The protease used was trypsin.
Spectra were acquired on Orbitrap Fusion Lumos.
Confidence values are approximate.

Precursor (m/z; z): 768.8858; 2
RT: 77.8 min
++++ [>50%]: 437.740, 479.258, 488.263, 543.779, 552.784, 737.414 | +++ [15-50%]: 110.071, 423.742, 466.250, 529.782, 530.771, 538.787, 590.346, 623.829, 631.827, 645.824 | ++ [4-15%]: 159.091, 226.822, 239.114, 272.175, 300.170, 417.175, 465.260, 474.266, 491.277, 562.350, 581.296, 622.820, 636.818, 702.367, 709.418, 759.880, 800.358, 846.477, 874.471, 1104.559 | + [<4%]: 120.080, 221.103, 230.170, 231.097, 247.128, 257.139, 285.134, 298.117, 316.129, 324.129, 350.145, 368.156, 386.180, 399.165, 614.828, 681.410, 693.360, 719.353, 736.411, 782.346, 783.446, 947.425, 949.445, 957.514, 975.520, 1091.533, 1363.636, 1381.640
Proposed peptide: (tmtpro)-EGVFHTEWLD
How sure: 99%
Modified residues: a TMTpro tag on the N-terminus | Precursor neutral mass: 1535.757 Da
Explained peaks: 110.071 is imm(H), 120.080 is imm(F), 159.091 is imm(W), 221.103 is internal HT-H2O, 231.097 is internal TE, 239.114 is internal HT, 247.128 is y2, 257.139 is internal FH-CO, 272.175 is internal WL-CO, 285.134 is internal FH, 298.117 is internal EW-H2O, 300.170 is internal WL, 316.129 is internal EW, 350.145 is internal HTE-H2O, 368.156 is internal HTE, 386.180 is internal FHT, 399.165 is internal TEW-H2O, 417.175 is internal TEW, 437.740 is b5^2, 479.258 is b6-H2O^2, 488.263 is b6^2, 491.277 is b2, 543.779 is b7-H2O^2, 552.784 is b7^2, 562.350 is a3, 590.346 is b3, 636.818 is b8-H2O^2, 645.824 is b8^2, 693.360 is b9-H2O^2, 702.367 is b9^2, 709.418 is a4, 737.414 is b4, 759.880 is prec-H2O^2, 782.346 is y6-H2O, 800.358 is y6, 846.477 is a5, 874.471 is b5, 947.425 is y7, 957.514 is b6-H2O, 975.520 is b6, 1104.559 is b7